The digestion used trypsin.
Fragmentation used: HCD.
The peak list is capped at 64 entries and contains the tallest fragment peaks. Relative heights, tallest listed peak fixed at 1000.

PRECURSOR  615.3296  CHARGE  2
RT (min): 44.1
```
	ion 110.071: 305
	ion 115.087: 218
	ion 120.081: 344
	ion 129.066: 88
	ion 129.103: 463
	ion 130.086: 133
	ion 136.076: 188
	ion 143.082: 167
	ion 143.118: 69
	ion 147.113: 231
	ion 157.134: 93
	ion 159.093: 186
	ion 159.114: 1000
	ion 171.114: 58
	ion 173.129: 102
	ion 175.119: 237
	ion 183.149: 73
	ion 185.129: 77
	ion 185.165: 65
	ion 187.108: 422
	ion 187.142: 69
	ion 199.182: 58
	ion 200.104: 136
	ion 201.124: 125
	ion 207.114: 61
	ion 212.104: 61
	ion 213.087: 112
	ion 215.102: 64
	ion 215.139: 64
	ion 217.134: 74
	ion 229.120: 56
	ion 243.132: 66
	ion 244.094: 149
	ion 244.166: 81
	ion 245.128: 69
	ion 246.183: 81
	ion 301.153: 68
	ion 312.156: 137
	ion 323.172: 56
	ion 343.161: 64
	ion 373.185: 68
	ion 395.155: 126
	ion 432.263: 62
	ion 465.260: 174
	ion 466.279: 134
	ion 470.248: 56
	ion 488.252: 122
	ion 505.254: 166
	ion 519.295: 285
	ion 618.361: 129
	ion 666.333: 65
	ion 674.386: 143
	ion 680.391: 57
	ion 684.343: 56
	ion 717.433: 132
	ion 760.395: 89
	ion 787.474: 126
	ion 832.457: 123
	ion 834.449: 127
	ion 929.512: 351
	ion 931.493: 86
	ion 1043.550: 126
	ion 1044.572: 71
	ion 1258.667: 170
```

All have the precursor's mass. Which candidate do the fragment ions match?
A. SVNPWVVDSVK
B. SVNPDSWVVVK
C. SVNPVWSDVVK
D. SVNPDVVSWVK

SVNPDVVSWVK, candidate D. Matched b and y ions: 8 for A, 9 for B, 8 for C and 12 for D.

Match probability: 99%
Identified fragments:
ion	m/z
y1-H2O	129.10
y1-NH3	130.09
y1	147.11
imm. W	159.09
a2	159.11
b2	187.11
y2	246.18
b3	301.15
internal PDV	312.16
internal VSW	373.19
y3	432.26
y8 2+	465.26
y4	519.30
y5	618.36
internal PDVVSW	684.34
y6	717.43
y7	832.46
y8	929.51
y9	1043.55